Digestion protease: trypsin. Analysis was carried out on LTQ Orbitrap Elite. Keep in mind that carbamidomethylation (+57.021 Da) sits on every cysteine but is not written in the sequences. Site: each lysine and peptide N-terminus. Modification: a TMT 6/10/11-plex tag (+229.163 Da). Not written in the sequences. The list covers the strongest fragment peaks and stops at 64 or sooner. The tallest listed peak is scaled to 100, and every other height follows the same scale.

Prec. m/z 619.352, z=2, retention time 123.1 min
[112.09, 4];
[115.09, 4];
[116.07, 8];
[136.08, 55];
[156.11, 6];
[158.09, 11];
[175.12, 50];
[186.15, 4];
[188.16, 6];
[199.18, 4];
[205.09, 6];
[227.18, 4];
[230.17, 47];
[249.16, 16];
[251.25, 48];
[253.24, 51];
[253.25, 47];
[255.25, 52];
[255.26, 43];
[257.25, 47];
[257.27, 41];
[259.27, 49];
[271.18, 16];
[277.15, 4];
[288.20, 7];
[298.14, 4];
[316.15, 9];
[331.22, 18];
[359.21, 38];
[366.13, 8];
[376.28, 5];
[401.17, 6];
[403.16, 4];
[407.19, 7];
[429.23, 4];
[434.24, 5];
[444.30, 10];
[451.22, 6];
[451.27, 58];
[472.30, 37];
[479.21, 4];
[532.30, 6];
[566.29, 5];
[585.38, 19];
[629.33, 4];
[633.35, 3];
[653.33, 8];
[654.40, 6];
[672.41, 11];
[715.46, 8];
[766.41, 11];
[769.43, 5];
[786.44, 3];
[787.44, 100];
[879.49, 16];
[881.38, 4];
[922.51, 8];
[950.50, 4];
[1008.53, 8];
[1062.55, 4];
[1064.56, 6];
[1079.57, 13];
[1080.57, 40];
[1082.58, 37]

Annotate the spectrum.
y1 +R (175.12), y2 +I (288.20), y3 +Y (451.27), y4 +D (566.29), y5 +S (653.33), y6 +L (766.41), y7 +I (879.49), b1 +E (359.21), b2 +I (472.30), b3 +L (585.38), b4 +S (672.41), b5 +D (787.44), b6 +Y (950.50), y1-NH3 (158.09), y2-NH3 (271.18), y3-NH3 (434.24), b4-H2O (654.40), b5-H2O (769.43), a1 (331.22), a2 (444.30), a6 (922.51), int. IL-CO (199.18), int. IL (227.18), int. YI-CO (249.16), int. YI (277.15), int. LSD-H2O (298.14), int. LSD (316.15), int. SDY (366.13), int. ILSD (429.23), int. LSDY (479.21), imm. R-NH3 (112.09), imm. Y (136.08), whole tag (230.17)

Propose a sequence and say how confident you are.
EILSDYIR 99%

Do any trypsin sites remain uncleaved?
No missed sites.

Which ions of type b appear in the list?
b1, b2, b3, b4, b5 and b6.

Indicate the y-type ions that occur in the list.
y1, y2, y3, y4, y5, y6 and y7.